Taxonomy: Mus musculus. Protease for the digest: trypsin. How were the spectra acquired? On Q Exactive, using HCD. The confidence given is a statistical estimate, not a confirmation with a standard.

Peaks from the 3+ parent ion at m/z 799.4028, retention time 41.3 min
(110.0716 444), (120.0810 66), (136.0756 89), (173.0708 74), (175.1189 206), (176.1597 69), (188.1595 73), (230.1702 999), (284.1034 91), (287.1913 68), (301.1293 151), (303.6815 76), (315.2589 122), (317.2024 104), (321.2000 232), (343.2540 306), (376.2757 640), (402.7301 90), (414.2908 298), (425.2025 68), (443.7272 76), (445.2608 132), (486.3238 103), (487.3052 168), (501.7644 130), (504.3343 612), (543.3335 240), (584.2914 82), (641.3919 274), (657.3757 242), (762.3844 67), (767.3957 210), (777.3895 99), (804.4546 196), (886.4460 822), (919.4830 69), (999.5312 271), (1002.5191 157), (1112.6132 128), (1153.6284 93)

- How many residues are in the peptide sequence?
  15 residues in total.

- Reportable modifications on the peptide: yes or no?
  Yes. Reportable: a TMT 6/10/11-plex tag on the N-terminus, dioxidation on W9, oxidation on M10 and a TMT 6/10/11-plex tag on K15.

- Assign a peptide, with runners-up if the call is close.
  1) (+229.16)-IAENNDLLW(+31.99)M(+15.99)DYHQK(+229.16) (confidence 90%)

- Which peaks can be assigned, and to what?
  110.0716 is H immonium; 136.0756 is Y immonium; 230.1702 is tag ion; 301.1293 is internal-YH; 315.2589 is a1; 321.2000 is y3^2; 343.2540 is b1; 376.2757 is y1; 402.7301 is y4^2; 414.2908 is b2; 486.3238 is y2-H2O; 487.3052 is y2-NH3; 504.3343 is y2; 543.3335 is b3; 641.3919 is y3; 657.3757 is b4; 804.4546 is y4; 886.4460 is b6; 919.4830 is y5; 999.5312 is b7; 1002.5191 is y6-CH4SO; 1112.6132 is b8

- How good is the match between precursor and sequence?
  The theoretical value, m/z 799.4034, yields a relative error of -0.8 ppm.

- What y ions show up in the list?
  y1, y2, y3, y4 and y5.